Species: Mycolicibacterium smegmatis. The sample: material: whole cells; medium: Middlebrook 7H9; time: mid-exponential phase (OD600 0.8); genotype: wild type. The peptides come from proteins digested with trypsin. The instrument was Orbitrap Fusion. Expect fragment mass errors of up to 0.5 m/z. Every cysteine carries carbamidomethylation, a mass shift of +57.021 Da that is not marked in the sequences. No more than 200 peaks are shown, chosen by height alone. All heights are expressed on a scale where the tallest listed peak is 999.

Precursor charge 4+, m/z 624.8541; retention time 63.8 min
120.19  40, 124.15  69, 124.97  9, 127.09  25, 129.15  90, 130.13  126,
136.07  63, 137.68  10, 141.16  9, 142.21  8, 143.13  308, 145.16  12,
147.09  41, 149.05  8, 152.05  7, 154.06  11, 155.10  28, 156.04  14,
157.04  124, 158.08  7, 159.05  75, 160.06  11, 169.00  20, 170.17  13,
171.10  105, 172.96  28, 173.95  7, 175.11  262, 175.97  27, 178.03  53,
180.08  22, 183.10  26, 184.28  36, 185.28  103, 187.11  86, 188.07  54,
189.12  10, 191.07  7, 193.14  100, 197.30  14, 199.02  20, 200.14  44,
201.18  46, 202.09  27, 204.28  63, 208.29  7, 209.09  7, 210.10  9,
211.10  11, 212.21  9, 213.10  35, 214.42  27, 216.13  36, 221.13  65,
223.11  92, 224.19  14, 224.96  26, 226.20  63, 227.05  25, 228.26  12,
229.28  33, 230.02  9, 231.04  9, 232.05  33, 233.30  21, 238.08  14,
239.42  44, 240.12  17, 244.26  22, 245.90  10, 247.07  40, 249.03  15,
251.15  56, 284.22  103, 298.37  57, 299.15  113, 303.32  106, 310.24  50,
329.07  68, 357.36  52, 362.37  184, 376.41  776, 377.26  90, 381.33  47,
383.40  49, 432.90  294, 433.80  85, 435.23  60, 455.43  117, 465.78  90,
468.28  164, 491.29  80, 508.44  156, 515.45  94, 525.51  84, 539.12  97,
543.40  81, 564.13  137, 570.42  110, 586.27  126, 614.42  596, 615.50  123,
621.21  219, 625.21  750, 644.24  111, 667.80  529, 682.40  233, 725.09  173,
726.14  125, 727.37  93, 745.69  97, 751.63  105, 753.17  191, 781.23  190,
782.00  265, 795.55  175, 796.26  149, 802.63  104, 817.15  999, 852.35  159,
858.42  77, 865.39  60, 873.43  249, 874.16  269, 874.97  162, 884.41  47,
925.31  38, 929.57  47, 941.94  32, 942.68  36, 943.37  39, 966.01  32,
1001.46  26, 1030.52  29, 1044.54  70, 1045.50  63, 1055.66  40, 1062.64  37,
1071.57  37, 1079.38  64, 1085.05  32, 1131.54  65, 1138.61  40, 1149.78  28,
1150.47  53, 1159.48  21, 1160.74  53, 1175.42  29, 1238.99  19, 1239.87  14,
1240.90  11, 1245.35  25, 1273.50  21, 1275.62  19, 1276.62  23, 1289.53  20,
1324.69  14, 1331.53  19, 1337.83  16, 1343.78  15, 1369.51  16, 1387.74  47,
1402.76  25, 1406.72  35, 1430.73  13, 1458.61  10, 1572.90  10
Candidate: RAITTAHLALDAADRLWIPVHR - 0.99
Chemical formula: C112H182N36O29; Theoretical neutral mass: 2495.3873 Da; Backbone bonds with an ion: 12 of 21; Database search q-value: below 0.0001; Protein match: 2,3-bisphosphoglycerate-dependent phosphoglycerate mutase (gpmA, A0QR00); Position in protein: 60-81; Species: Mycolicibacterium smegmatis; Neutral mass: 2495.387 Da
Annotation:
y14++: 817.15
b7++: 376.41
b6: 614.42
y11++: 667.80
b8++: 432.90
y1: 175.11
y15++: 873.43
y5: 621.21
y12++: 725.09
b9++: 468.28
y4: 508.44
b16+++: 564.13
y1-H2O or y2++: 157.04
b6 isotope: 615.50
b3++: 171.10
y8++ or y14-H2O+++: 539.12
a1: 129.15
b5: 543.40
y4-NH3: 491.29
imm(W): 159.05
a2: 200.14